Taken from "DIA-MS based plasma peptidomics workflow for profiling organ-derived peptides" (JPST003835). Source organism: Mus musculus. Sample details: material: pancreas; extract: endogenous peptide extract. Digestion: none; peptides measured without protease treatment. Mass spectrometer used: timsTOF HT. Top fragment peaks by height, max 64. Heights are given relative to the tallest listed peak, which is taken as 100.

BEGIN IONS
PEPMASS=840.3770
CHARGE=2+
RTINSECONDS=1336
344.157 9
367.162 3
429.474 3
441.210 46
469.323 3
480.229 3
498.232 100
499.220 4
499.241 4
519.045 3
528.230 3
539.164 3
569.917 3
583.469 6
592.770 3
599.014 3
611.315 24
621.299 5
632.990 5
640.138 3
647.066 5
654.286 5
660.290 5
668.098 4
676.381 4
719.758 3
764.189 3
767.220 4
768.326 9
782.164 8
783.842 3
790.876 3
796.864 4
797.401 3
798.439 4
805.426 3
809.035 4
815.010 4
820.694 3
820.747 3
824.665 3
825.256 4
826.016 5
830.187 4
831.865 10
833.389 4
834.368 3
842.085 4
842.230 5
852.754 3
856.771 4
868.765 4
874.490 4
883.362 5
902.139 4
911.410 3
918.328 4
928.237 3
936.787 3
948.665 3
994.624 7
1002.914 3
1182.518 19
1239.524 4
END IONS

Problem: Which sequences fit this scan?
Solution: {"[Gln->pyro-Glu]-QNGKDQNDWIGPPNN": 0.99}

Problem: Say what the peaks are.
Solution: 344.157 = y3 +PNN; 441.210 = y4 +P; 498.232 = y5 +G; 611.315 = y6 +I; 797.401 = y7 +W; 654.286 = b6; 768.326 = b7 +N; 883.362 = b8 +D; 1182.518 = b10 +WI; 660.290 = b12-NH3^2; 831.865 = precursor-NH3^2

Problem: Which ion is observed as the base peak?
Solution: It is y5 at m/z 498.232: the last 5 residues (GPPNN), charge 1+.

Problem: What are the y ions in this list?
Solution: y3, y4, y5, y6 and y7.

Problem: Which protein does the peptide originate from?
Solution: Pancreatic alpha-amylase 2a5 (Amy2a5, P00688), residues 361 to 375 (other genes whose proteins hold it: 3).